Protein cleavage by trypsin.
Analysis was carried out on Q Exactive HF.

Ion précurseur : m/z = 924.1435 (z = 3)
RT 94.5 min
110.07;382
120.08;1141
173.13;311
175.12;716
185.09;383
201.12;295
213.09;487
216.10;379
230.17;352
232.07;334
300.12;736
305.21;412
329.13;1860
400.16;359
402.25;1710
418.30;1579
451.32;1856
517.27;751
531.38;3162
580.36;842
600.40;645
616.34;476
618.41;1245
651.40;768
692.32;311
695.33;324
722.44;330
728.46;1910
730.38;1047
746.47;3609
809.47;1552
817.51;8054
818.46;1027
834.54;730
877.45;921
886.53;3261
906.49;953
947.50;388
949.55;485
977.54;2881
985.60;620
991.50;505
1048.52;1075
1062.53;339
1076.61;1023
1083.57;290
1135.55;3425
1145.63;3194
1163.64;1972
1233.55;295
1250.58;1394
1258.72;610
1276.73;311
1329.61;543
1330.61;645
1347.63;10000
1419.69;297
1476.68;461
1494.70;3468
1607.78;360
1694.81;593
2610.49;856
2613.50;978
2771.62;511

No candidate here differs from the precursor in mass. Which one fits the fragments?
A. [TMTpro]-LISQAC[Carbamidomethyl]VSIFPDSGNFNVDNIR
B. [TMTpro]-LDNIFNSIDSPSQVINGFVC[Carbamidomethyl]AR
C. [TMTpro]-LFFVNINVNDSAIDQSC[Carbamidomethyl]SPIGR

A
b and y ions matched in the spectrum: 23 for A, 3 for B and 2 for C.

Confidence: 0.99
Annotation:
1347.63  y12
817.51  b5
746.47  b4
1494.70  y13
1135.55  y10
1145.63  b8-H2O
531.38  b2
977.54  b6
1163.64  b8
728.46  b4-H2O
402.25  y3
418.30  b1
1250.58  y11
618.41  b3
120.08  imm. F
1048.52  y9
730.38  y6
1076.61  b7
877.45  y7
517.27  y4
300.12  int(PDS)
175.12  y1
1330.61  y12-NH3
600.40  b3-H2O
1258.72  b9-H2O
1694.81  y15
1329.61  y12-H2O
991.50  y8
213.09  int(PD)
949.55  a6
616.34  y5
1476.68  y13-H2O
305.21  tag ion
185.09  int(PD-CO)
216.10  int(SQ)
1607.78  y14
232.07  int(AC[Carbamidomethyl])
173.13  int(IS-CO)
1276.73  b9
201.12  int(IS)
1233.55  y11-NH3